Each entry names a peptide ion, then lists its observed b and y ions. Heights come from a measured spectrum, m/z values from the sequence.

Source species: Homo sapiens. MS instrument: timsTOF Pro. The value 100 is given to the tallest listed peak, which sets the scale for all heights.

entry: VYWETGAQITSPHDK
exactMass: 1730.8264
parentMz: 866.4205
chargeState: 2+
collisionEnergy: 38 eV
mass | Abundance [%] | Ion
263.14 | 72 | b2
399.20 | 34 | y3
449.22 | 100 | b3
496.25 | 63 | y4
583.28 | 64 | y5
679.31 | 62 | b5
684.33 | 69 | y6
736.33 | 84 | b6
797.42 | 73 | y7
925.47 | 69 | y8
935.43 | 19 | b8
996.51 | 41 | y9
1053.53 | 85 | y10
1154.58 | 58 | y11
1283.62 | 27 | y12
1469.70 | 51 | y13
1632.77 | 57 | y14

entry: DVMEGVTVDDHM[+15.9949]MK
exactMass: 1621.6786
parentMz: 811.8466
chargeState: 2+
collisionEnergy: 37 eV
mass | Abundance [%] | Ion
425.19 | 100 | y3
532.21 | 90 | b5
631.28 | 82 | b6
792.30 | 53 | y6
992.42 | 36 | y8
1198.50 | 85 | b11
1408.59 | 28 | y12

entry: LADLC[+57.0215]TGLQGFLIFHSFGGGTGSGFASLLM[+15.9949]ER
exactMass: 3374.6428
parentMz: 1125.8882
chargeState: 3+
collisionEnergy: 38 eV
mass | Abundance [%] | Ion
413.24 | 53 | b4
451.20 | 72 | y3
573.27 | 46 | b5
674.32 | 39 | b6
835.43 | 54 | y7
844.42 | 47 | b8
1018.01 | 50 | b19++
1125.55 | 100 | b22++
1126.56 | 88 | y10
1351.67 | 32 | y26++

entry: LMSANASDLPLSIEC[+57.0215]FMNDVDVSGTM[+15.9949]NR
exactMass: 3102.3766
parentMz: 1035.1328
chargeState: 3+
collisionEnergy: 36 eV
mass | Abundance [%] | Ion
403.20 | 100 | b4
436.20 | 55 | y3
517.24 | 48 | b5
537.24 | 97 | y4
588.28 | 35 | b6
594.27 | 60 | y5
675.31 | 74 | b7
681.30 | 60 | y6
780.37 | 60 | y7
790.34 | 55 | b8
831.34 | 21 | y14++
895.39 | 63 | y8
903.42 | 52 | b9
994.46 | 65 | y9
1100.99 | 75 | y19++
1113.56 | 44 | b11
1258.56 | 45 | y22++

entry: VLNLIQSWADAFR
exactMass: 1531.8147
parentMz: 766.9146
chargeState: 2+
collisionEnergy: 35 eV
mass | Abundance [%] | Ion
322.19 | 39 | y2
327.20 | 32 | b3
393.22 | 40 | y3
440.29 | 85 | b4
508.25 | 100 | y4
553.37 | 85 | b5
579.29 | 43 | y5
681.43 | 62 | b6
765.37 | 48 | y6
852.40 | 55 | y7
980.46 | 58 | y8
1093.54 | 50 | y9
1206.63 | 53 | y10
1320.67 | 15 | y11

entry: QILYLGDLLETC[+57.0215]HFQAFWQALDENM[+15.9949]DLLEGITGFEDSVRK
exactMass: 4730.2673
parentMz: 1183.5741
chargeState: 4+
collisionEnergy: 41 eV
mass | Abundance [%] | Ion
489.31 | 48 | y4
518.30 | 70 | b4
631.38 | 62 | b5
803.43 | 22 | b7
937.47 | 43 | y8
1035.00 | 41 | y18++
1038.52 | 37 | y9
1092.51 | 100 | y19++
1118.55 | 35 | b18++
1184.57 | 73 | y21++
1208.63 | 36 | y11

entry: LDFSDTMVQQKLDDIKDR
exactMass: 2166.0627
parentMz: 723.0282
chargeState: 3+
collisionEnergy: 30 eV
mass | Abundance [%] | Ion
229.12 | 93 | b2
290.15 | 29 | y2
376.19 | 34 | b3
463.22 | 33 | b4
578.25 | 42 | b5
647.31 | 68 | b11++
679.29 | 57 | b6
761.37 | 64 | b13++
761.38 | 30 | y6
852.93 | 73 | y14++
969.98 | 100 | y16++